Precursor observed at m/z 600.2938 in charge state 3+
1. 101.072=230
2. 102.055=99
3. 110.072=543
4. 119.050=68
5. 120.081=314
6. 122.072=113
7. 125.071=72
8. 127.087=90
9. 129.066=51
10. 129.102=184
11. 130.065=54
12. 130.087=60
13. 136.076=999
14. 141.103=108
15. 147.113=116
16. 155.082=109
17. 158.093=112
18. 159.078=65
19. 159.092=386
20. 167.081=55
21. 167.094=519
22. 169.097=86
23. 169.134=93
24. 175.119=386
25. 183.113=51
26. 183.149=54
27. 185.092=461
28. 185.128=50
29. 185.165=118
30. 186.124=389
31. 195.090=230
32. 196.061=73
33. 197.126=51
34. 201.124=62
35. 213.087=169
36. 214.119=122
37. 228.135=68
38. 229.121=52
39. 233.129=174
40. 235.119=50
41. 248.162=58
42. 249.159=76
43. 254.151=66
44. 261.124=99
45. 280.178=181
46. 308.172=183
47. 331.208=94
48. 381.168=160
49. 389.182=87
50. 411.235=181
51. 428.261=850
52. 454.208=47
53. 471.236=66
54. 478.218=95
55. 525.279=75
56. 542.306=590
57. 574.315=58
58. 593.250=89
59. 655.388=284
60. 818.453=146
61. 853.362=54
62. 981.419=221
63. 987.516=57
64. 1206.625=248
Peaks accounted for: imm Q (101.072), imm H (110.072), int(PG-28) (127.087), imm Y (136.076), int(PG) (155.082), y(1)-17 (158.093), imm W (159.092), y(1) (175.119), a(2) (185.092), b(2) (213.087), int(LN) (228.135), int(PY-28) (233.129), int(HP) (235.119), int(PGV) (254.151), int(PY) (261.124), y(3) (331.208), int(WGH) (381.168), int(PYQ) (389.182), y(4)-17 (411.235), y(4) (428.261), int(PWGH) (478.218), y(5)-17 (525.279), y(5) (542.306), b(5) (593.250), y(6) (655.388), y(7) (818.453), b(7) (853.362), b(8) (981.419), y(10) (1206.625)
Peptide candidates:
#1 DPWGHPYQYLNPGVR [99%]
Calculated monoisotopic mass: 1797.8587 Da | Matched intensity: 64% | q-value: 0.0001 | Organism: Cupriavidus necator | Order not shown by the fragments: D1-P2, W3-H5, P6-Y7, G13-V14

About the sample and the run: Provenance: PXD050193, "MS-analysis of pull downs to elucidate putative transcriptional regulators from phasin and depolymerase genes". organism=Cupriavidus necator H16. Sample conditions: strain: Re2058/pCB113 (derived from H16); material: promoter pull-down eluate from crude protein extract; medium: mineral salts medium with canola oil and urea; treatment: promoter DNA pull-down. Proteins were digested with trypsin. Note that the instrument was Q Exactive HF. The software merged each recognised isotope cluster into one peak at charge 1.